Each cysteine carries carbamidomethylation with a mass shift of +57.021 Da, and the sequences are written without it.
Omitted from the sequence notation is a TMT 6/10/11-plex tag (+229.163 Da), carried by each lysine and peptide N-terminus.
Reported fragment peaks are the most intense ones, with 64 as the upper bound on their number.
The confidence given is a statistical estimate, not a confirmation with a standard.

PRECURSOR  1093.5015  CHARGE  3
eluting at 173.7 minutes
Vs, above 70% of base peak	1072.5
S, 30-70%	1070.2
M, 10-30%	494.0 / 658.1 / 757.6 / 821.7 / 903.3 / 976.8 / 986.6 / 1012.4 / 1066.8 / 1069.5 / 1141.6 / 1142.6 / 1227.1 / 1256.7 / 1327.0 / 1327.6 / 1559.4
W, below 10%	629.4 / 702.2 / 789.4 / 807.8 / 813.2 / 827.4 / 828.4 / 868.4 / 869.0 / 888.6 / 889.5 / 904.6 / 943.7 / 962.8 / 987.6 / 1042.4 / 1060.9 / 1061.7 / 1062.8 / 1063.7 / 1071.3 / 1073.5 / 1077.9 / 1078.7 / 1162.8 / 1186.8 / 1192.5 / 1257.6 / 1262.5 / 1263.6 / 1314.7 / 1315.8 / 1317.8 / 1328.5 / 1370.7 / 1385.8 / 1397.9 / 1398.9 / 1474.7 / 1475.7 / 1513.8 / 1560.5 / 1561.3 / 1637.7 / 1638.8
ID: RQDLEDSLQAQQYFADANEAESW(+31.99)M(+15.99)R
Confidence in the match: 85%
Mods: dioxidation on W23 and oxidation on M24
Formula: C135[13C]4H209N38[15N]O51S
Theoretical neutral mass: 3277.4785 Da
Share of listed intensity explained: 48%
Backbone bonds with an ion: 14 of 24
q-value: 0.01
Neutral mass: 3277.483 Da
Stretches of unproven order: R1-D3, L4-D6, S7-L8, A17-E19, S22-R25
Ion assignments: b6++ at 494.0, b3+ at 629.4, b9++ at 658.1, b11++ at 757.6, b12++ at 821.7, y6+ at 827.4, b13++ at 903.3, b14++ at 976.8, b6+ at 986.6, b6+ isotope at 987.6, b15++ at 1012.4, b16++ at 1069.5, y9+ at 1141.6, y9+ isotope at 1142.6, b8+ at 1186.8, b19++ at 1227.1, y10+ at 1256.7, y10+ isotope at 1257.6, b20++ at 1262.5, b9+ at 1314.7, b9+ isotope at 1315.8, b21++ at 1327.0, y11+ at 1327.6, y11+ isotope at 1328.5, b10+ at 1385.8, y12+ at 1474.7, b11+ at 1513.8, y13+ at 1637.7, y13+ isotope at 1638.8

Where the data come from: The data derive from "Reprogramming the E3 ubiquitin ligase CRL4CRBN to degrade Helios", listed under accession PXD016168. Taxonomy: Homo sapiens. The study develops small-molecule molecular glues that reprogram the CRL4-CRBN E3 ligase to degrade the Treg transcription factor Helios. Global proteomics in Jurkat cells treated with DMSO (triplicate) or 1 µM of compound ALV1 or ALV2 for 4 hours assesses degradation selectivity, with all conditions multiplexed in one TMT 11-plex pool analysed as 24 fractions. Experimental condition: run type: fraction series; strain: Jurkat; material: cells; health: T-cell acute lymphoblastic leukemia cell line; time: 4 hours; tmt channels: vehicle (DMSO) x3, ALV1 1 µM, ALV2 1 µM; fraction: 15. Digestion of the proteins employed trypsin. These are CID spectra acquired on Orbitrap Fusion Lumos. Low-resolution MS/MS; allow 0.5 m/z on fragment masses.